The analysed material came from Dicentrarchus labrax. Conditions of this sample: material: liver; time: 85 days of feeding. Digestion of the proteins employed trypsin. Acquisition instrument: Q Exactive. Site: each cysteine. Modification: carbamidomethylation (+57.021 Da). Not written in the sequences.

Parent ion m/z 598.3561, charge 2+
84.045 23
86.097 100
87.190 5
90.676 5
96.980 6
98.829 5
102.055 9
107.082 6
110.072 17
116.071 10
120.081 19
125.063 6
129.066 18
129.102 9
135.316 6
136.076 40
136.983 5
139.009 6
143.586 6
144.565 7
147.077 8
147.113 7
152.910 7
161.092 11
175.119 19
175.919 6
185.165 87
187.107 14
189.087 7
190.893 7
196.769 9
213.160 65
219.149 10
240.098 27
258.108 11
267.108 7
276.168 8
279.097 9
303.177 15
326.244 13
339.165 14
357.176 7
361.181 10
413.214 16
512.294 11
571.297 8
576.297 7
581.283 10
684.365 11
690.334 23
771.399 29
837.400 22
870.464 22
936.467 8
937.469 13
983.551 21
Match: IVIVSSLAHEK (near certain)
Mods: none
Elemental formula: C54H94N14O16
Theoretical neutral mass: 1194.6972 Da
Cleavages seen: 6 of 10
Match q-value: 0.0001
From protein: Retinol dehydrogenase 11 (LOC127351669, A0A8C4I411)
Organism: Dicentrarchus labrax
Ions assigned: L/I immonium at 86.097; a2 at 185.165; b2 at 213.160; y7 at 771.399; E-H2O immonium at 84.045; y8 at 870.464; y9 at 983.551; H immonium at 110.072; y3 at 413.214; int(VS) at 187.107; b3 at 326.244; y6 at 684.365; y1-H2O at 129.102; E immonium at 102.055; y1 at 147.113; int(HE) at 267.108